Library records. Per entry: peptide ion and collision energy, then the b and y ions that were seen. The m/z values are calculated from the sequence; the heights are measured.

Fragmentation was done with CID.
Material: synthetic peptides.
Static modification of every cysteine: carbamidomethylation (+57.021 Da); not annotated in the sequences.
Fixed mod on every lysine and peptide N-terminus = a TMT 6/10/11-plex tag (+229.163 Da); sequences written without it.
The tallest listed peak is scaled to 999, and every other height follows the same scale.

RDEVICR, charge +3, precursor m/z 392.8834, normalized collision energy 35
175.119;361 <y1>,193.639;139 <b1++>,
224.620;83 <y3++>,251.153;971 <b2++>,
274.155;83 <y4++>,315.674;860 <b3++>,
335.150;416 <y2>,338.676;55 <y5++>,
365.208;638 <b4++>,386.271;999 <b1>,
421.750;416 <b5++>,448.234;888 <y3>,
501.298;278 <b2>,501.766;611 <b6++>,
547.302;444 <y4>,676.345;278 <y5>,
791.372;28 <y6>

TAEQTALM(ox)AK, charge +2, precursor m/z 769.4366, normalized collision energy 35
331.218;294 <b1>,376.276;470 <y1>,
402.255;250 <b2>,447.313;529 <y2>,
531.298;999 <b3>,594.348;309 <y3>,
659.356;691 <b4>,707.432;382 <y4>,
760.404;881 <b5>,778.469;147 <y5>,
831.441;676 <b6>,879.517;397 <y6>,
944.525;925 <b7>,1007.576;455 <y7>,
1091.560;279 <b8>,1136.618;279 <y8>,
1162.598;264 <b9>,1207.655;264 <y9>

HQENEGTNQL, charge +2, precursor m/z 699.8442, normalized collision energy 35
260.160;20 <y2>,367.229;10 <b1>,
374.203;30 <y3>,434.212;30 <b5++>,
462.722;10 <b6++>,475.251;20 <y4>,
495.288;50 <b2>,513.246;30 <b7++>,
532.273;30 <y5>,570.268;170 <b8++>,
624.330;70 <b3>,634.297;999 <b9++>,
661.315;40 <y6>,738.373;60 <b4>,
775.358;20 <y7>,867.416;120 <b5>,
904.401;10 <y8>,924.437;40 <b6>,
1025.485;90 <b7>,1139.528;80 <b8>

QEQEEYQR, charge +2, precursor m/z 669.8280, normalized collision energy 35
358.229;120 <b1>,466.241;599 <y3>,
487.271;360 <b2>,595.283;400 <y4>,
615.330;280 <b3>,724.326;80 <y5>,
744.373;599 <b4>,852.385;360 <y6>,
873.415;999 <b5>,981.427;200 <y7>,
1036.479;200 <b6>,1164.537;320 <b7>

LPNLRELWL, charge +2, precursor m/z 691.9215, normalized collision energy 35
318.181;20 <y2>,343.254;250 <b1>,
412.271;60 <b5++>,476.793;80 <b6++>,
520.798;10 <y8++>,533.335;110 <b7++>,
554.350;40 <b3>,560.308;20 <y4>,
626.374;290 <b8++>,667.434;40 <b4>,
716.409;20 <y5>,829.493;20 <y6>,
943.536;20 <y7>,952.578;10 <b6>,
1040.589;999 <y8>,1065.662;50 <b7>

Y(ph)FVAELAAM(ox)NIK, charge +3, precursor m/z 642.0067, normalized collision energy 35
302.205;97 <y3++>,375.723;113 <y4++>,
376.276;999 <y1>,411.241;113 <y5++>,
446.760;97 <y6++>,473.200;64 <b1>,
489.360;226 <y2>,503.302;32 <y7++>,
567.823;97 <y8++>,603.403;387 <y3>,
620.268;338 <b2>,652.876;32 <y10++>,
719.337;97 <b3>,726.410;32 <y11++>,
750.438;113 <y4>,790.374;64 <b4>,
821.475;97 <y5>,892.512;32 <y6>,
919.416;113 <b5>,1032.500;113 <b6>,
1103.538;129 <b7>,1174.575;48 <b8>

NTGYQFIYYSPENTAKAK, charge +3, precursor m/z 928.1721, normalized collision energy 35
344.213;55 <b1>,376.276;166 <y1>,
445.261;55 <b2>,447.313;166 <y2>,
488.831;55 <y5++>,502.282;166 <b3>,
545.853;278 <y6++>,658.901;999 <y8++>,
665.346;166 <b4>,702.417;444 <y9++>,
783.948;333 <y10++>,793.404;666 <b5>,
804.571;222 <y3>,865.480;777 <y11++>,
875.608;278 <y4>,940.473;611 <b6>,
976.656;166 <y5>,995.556;222 <y13++>,
1053.557;666 <b7>,1059.585;166 <y14++>,
1090.698;166 <y6>,1141.117;55 <y15++>,
1168.602;278 <b16++>,1169.628;222 <y16++>,
1204.120;111 <b17++>,1216.620;444 <b8>,
1219.741;111 <y7>,1316.794;666 <y8>,
1379.683;222 <b9>,1403.826;278 <y9>,
1466.715;222 <b10>,1566.889;111 <y10>,
1729.953;111 <y11>

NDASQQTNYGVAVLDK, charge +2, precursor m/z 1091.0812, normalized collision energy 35
344.213;90 <b1>,376.276;999 <y1>,
459.240;400 <b2>,491.303;200 <y2>,
530.277;190 <b3>,604.387;390 <y3>,
617.309;200 <b4>,654.872;10 <y10++>,
703.455;230 <y4>,718.901;20 <y11++>,
745.368;210 <b5>,774.492;579 <y5>,
782.930;50 <y12++>,826.446;10 <y13++>,
861.965;100 <y14++>,873.426;390 <b6>,
919.478;140 <y15++>,930.582;619 <y7>,
974.474;180 <b7>,1093.646;20 <y8>,
1207.688;270 <y9>,1251.580;330 <b9>,
1308.602;490 <b10>,1407.670;370 <b11>,
1436.795;180 <y11>,1478.707;280 <b12>,
1564.853;30 <y12>,1577.776;280 <b13>,
1651.885;100 <y13>,1690.860;170 <b14>,
1722.922;200 <y14>,1805.887;689 <b15>,
1837.949;90 <y15>

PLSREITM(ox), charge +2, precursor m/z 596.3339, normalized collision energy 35
267.101;200 <y2>,406.745;599 <b5++>,
440.307;200 <b2>,463.287;400 <b6++>,
513.811;999 <b7++>

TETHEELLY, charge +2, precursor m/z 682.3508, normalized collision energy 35
414.208;40 <b5++>,460.260;20 <b2>,
478.730;380 <b6++>,535.272;999 <b7++>,
591.814;539 <b8++>,698.367;30 <b4>,
827.410;20 <b5>,956.452;20 <b6>,
1069.536;20 <b7>

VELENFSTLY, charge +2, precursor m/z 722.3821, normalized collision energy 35
295.165;500 <y2>,483.245;250 <y4>,
700.408;749 <b4>,814.451;500 <b5>,
961.519;999 <b6>,1048.551;500 <b7>,
1149.599;999 <b8>

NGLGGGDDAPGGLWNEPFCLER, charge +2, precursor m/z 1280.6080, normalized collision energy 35
401.235;30 <b2>,514.319;80 <b3>,
571.340;30 <b4>,577.276;10 <y4>,
628.362;20 <b5>,685.383;30 <b6>,
724.345;20 <y5>,800.410;340 <b7>,
821.397;240 <y6>,823.393;20 <y14++>,
915.437;999 <b8>,950.440;50 <y7>,
986.474;250 <b9>,1023.952;10 <y19++>,
1064.483;90 <y8>,1083.527;10 <b10>,
1140.548;20 <b11>,1197.570;30 <b12>,
1250.562;110 <y9>,1310.654;80 <b13>,
1363.646;30 <y10>,1420.668;30 <y11>,
1477.689;90 <y12>,1496.733;30 <b14>,
1574.742;260 <y13>,1610.776;30 <b15>,
1645.779;649 <y14>,1739.819;120 <b16>,
1760.806;190 <y15>,1875.833;20 <y16>,
1983.940;10 <b18>,1989.876;10 <y18>

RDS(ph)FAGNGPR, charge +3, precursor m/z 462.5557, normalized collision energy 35
175.119;170 <y1>,193.639;50 <b1++>,
251.153;450 <b2++>,272.172;90 <y2>,
286.151;899 <y6++>,329.193;90 <y3>,
334.652;270 <b3++>,359.685;789 <y7++>,
386.271;140 <b1>,408.186;180 <b4++>,
443.236;250 <y4>,443.705;999 <b5++>,
472.215;60 <b6++>,500.258;480 <y5>,
501.298;180 <b2>,529.237;110 <b7++>,
557.748;140 <b8++>,571.295;310 <y6>,
606.274;160 <b9++>,668.297;30 <b3>,
718.363;330 <y7>,885.361;50 <y8>,
886.402;20 <b5>

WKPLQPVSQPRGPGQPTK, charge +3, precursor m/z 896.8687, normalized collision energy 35
376.276;95 <y1>,387.257;16 <b2++>,
416.250;95 <b1>,492.326;32 <b4++>,
556.355;206 <b5++>,574.376;285 <y3>,
583.846;143 <y9++>,604.881;16 <b6++>,
647.875;32 <y10++>,654.416;143 <b7++>,
691.391;63 <y11++>,697.932;63 <b8++>,
702.435;16 <y4>,759.456;48 <y5>,
761.961;111 <b9++>,773.507;491 <b2>,
789.452;365 <y13++>,810.487;32 <b10++>,
853.481;127 <y14++>,856.509;190 <y6>,
888.538;143 <b11++>,910.023;32 <y15++>,
913.530;159 <y7>,917.049;48 <b12++>,
958.549;999 <y16++>,983.644;48 <b4>,
994.086;79 <b14++>,1058.115;159 <b15++>,
1069.632;16 <y8>,1106.641;48 <b16++>,
1111.703;190 <b5>,1137.178;174 <y17++>,
1157.165;159 <b17++>,1166.684;159 <y9>,
1294.743;32 <y10>,1307.824;16 <b7>,
1381.775;48 <y11>,1394.856;32 <b8>,
1522.915;79 <b9>,1577.896;127 <y13>,
1705.955;16 <y14>,1916.092;79 <y16>